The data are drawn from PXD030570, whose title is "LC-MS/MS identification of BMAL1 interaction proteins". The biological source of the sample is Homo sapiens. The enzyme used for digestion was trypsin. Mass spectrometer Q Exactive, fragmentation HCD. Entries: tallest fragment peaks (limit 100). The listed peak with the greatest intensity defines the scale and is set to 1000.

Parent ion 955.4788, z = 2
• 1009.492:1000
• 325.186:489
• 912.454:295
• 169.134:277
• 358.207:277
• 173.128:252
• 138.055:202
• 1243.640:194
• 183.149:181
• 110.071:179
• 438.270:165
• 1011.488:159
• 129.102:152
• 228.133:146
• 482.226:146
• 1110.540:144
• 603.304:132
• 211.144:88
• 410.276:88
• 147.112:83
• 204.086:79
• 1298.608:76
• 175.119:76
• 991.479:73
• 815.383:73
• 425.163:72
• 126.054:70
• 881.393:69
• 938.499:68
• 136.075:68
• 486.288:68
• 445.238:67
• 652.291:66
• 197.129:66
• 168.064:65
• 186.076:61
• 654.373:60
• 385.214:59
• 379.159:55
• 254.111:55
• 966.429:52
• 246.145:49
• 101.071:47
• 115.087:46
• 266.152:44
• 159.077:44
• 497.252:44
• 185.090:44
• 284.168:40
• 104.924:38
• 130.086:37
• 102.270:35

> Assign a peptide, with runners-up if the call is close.
SSPLNITSTPPPDASSPGGK
ID confidence: firm

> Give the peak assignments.
129.102 is y1-H2O, 130.086 is y1-NH3, 147.112 is y1, 254.111 is b3-H2O, 325.186 is int. PLN, 358.207 is y4, 385.214 is b4, 438.270 is int. PLNI, 445.238 is y5, 482.226 is b5-NH3, 603.304 is y7, 815.383 is y9, 912.454 is y10, 991.479 is y11-H2O, 1009.492 is y11, 1110.540 is y12, 1298.608 is y14

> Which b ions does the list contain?
b4.